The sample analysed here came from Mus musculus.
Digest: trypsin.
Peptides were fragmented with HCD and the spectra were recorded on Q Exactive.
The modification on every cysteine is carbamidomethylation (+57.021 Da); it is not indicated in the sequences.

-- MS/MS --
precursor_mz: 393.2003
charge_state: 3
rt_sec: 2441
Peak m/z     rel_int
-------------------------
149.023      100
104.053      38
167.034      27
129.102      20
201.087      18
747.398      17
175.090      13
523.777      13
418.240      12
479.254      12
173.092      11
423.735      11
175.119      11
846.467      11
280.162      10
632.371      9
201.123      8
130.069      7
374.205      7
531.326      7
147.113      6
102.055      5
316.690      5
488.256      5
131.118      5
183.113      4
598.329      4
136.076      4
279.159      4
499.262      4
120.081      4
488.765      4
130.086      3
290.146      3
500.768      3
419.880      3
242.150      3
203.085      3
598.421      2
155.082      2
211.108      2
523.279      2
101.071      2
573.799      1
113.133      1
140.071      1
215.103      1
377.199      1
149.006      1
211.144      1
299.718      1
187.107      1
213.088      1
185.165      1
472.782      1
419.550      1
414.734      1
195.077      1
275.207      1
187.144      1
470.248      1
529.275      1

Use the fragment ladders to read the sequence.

The 3+ precursor at m/z 393.2003 corresponds to a neutral mass of 1176.579 Da.

y ions read from the C-terminal end; the starting point is water plus a proton (19.018):
y1 175.119: +156.101 = R
y2 290.146: +115.027 = D
y3 418.240: +128.094 = K
y4 531.326: +113.086 = L/I
y5 632.371: +101.045 = T
y6 747.398: +115.027 = D
y7 846.467: +99.069 = V
Step from the final y ion to the whole peptide (MH+): 331.12 = a stretch of undetermined residues

Reading, N- to C-terminus: [331.12]VDTLKDR (unresolved stretches are given as masses). Each L may be isoleucine.

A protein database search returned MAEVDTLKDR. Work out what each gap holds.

- MAE: calculated 331.120, observed 331.12
The whole peptide comes to 1176.581 Da, against 1176.579 measured.

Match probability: 99%
Identified fragments:
y(1) +R 175.119
y(2) +D 290.146
y(3) +K 418.240
y(4) +L 531.326
y(5) +T 632.371
y(5) 2+ 316.690
y(6) +D 747.398
y(6) 2+ 374.205
y(7) +V 846.467
y(7) 2+ 423.735
y(8) 2+ +E 488.256
y(9) 2+ +A 523.777
b(2) +MA 203.085
y(7)-H2O 2+ 414.734
y(8)-H2O 2+ 479.254
a(2) 175.090
imm(E) 102.055
imm(M) 104.053